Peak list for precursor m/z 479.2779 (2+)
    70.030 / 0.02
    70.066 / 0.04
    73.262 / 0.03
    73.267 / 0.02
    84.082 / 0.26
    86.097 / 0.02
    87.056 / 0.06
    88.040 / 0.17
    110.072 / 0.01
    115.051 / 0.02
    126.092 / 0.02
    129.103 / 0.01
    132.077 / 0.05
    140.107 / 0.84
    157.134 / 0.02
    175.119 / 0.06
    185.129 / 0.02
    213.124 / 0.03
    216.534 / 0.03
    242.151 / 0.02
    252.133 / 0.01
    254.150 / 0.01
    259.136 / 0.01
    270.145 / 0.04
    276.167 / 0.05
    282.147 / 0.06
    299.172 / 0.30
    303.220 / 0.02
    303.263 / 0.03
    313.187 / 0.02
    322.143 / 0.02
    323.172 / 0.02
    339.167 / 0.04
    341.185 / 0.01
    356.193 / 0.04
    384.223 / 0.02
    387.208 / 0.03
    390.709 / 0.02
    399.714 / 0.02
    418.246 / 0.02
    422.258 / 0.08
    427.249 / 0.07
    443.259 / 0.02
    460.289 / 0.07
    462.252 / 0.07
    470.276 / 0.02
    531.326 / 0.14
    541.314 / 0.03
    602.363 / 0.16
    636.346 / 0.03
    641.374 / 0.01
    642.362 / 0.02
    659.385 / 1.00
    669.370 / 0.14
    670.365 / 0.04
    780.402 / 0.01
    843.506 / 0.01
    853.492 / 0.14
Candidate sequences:
- NK[Propionyl]GAAK[Propionyl]TR [90%]
Elemental formula: C40H72N14O13
Theoretical neutral mass: 956.5403 Da
Share of listed intensity explained: 48%
From protein: High mobility group protein HMG-I/HMG-Y (HMGA1, P17096)
Protein's organism: Homo sapiens
Neutral mass: 956.541 Da
Stretches of unproven order: none
Annotated peaks: 87.056: a(1)+; 175.119: y(1)+; 242.151: internal K[Propionyl]G; 276.167: y(2)+; 282.147: b(2)-NH3+; 299.172: b(2)+; 313.187: internal K[Propionyl]GA; 339.167: b(3)-NH3+; 356.193: b(3)+; 384.223: internal K[Propionyl]GAA; 422.258: y(7)++; 443.259: y(3)-NH3+; 460.289: y(3)+; 470.276: prec-H2O++; 531.326: y(4)+; 602.363: y(5)+; 641.374: y(6)-H2O+; 642.362: y(6)-NH3+; 659.385: y(6)+; 843.506: y(7)+

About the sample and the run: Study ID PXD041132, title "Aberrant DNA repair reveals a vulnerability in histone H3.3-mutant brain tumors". Source species: Homo sapiens. The study asks how pediatric glioma histone H3.3 mutations (K27M, G34R, G34V) affect histone modifications alongside aberrant DNA repair. U2OS cells expressing SNAP-tagged wild-type or mutant H3.3 were extracted, and histone bands were profiled for post-translational modifications by label-free LC-MS/MS, with solvent blanks included. The sample: strain: U2OS; material: cells (histone gel bands from total extract). Proteins were digested with trypsin. Setup: Q Exactive HF, HCD.